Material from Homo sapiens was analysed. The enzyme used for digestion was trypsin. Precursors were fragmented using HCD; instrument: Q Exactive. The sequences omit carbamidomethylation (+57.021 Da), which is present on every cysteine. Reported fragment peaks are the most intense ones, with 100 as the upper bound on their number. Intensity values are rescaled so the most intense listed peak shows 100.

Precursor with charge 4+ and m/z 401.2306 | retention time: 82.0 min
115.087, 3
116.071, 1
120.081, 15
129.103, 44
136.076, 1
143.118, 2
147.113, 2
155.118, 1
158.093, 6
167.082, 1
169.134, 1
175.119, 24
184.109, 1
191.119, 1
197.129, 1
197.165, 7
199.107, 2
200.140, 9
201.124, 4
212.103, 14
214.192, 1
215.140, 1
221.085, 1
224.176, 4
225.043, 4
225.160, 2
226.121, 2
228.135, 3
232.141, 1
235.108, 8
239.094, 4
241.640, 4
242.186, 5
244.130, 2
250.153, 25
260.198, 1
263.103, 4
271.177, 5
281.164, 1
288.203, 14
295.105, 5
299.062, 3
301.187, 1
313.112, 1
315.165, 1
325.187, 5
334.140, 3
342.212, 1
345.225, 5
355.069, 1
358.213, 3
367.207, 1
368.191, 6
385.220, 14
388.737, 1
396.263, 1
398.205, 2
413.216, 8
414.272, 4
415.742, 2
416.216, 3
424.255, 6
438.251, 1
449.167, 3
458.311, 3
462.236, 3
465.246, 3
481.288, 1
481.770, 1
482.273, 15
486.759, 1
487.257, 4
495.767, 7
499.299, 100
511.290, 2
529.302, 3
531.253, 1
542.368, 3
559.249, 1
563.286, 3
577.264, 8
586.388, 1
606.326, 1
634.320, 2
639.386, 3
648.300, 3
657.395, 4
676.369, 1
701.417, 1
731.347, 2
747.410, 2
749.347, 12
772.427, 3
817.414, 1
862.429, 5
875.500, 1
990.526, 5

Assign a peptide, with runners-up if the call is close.
KLTAKDFADIPNLR
Posterior probability: 0.99
Competing matches: nothing close

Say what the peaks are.
* 175.119 = y(1)+
* 288.203 = y(2)+
* 499.299 = y(4)+
* 250.153 = y(4)++
* 242.186 = b(2)+
* 414.272 = b(4)+
* 542.368 = b(5)+
* 657.395 = b(6)+
* 875.500 = b(8)+
* 438.251 = b(8)++
* 990.526 = b(9)+
* 495.767 = b(9)++
* 158.093 = y(1)-NH3+
* 271.177 = y(2)-NH3+
* 385.220 = y(3)-NH3+
* 481.288 = y(4)-H2O+
* 482.273 = y(4)-NH3+
* 241.640 = y(4)-NH3++
* 224.176 = b(2)-H2O+
* 225.160 = b(2)-NH3+
* 396.263 = b(4)-H2O+
* 639.386 = b(6)-H2O+
* 486.759 = b(9)-H2O++
* 487.257 = b(9)-NH3++
* 214.192 = a(2)+
* 184.109 = PN-CO internal
* 197.129 = LT-H2O internal
* 200.140 = AK internal
* 212.103 = PN internal
* 215.140 = LT internal
* 228.135 = NL internal
* 235.108 = DF-CO internal
* 244.130 = KD internal
* 263.103 = DF internal
* 301.187 = TAK internal
* 315.165 = AKD internal
* 325.187 = IPN internal
* 334.140 = DFA internal
* 416.216 = TAKD internal
* 449.167 = DFAD internal
* 462.236 = AKDF internal
* 120.081 = imm F

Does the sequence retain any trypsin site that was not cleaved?
Yes, 2; the enzyme did not cut after K1 and K5.

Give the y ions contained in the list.
y1, y2 and y4.

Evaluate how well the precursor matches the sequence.
Calculation gives m/z 401.2307, hence an error of -0.2 ppm.

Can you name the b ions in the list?
b2, b4, b5, b6, b8 and b9.